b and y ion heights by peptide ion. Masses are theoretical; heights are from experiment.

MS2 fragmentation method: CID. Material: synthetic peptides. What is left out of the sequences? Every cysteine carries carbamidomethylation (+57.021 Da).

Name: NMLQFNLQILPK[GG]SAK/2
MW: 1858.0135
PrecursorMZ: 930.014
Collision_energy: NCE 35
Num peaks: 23
305.182 3 y3
359.175 6 b3
487.233 3 b4
547.320 2 y4
634.302 5 b5
644.373 100 y5
686.901 2 y11^2
748.345 3 b6
750.930 3 y12^2
757.457 40 y6
807.472 8 y13^2
861.429 9 b7
870.541 17 y7
872.993 7 y14^2
989.487 4 b8
998.599 17 y8
1102.571 12 b9
1111.683 10 y9
1215.655 19 b10
1225.726 14 y10
1372.795 14 y11
1500.853 5 y12
1554.846 3 b12

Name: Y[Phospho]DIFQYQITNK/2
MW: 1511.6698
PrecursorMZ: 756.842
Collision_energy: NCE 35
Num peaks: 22
261.156 7 y2
359.064 6 b2
362.203 28 y3
383.708 2 y6^2
447.738 1 y7^2
472.148 28 b3
475.287 22 y4
521.272 3 y8^2
577.814 7 y9^2
603.346 32 y5
619.216 22 b4
635.327 3 y10^2
747.275 100 b5
766.409 56 y6
894.468 52 y7
910.338 26 b6
1038.397 22 b7
1041.536 69 y8
1151.481 37 b8
1154.620 7 y9
1252.529 8 b9
1366.572 7 b10

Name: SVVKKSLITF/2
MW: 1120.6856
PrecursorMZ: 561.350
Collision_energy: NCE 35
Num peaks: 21
166.086 7 y1
187.108 26 b2
267.134 67 y2
286.176 7 b3
371.745 6 b7^2
380.218 4 y3
414.271 9 b4
418.766 19 y7^2
428.287 3 b8^2
468.300 100 y8^2
478.811 19 b9^2
493.302 8 y4
517.834 7 y9^2
542.366 11 b5
629.398 5 b6
708.429 29 y6
742.482 16 b7
836.524 35 y7
855.566 88 b8
935.592 30 y8
956.614 5 b9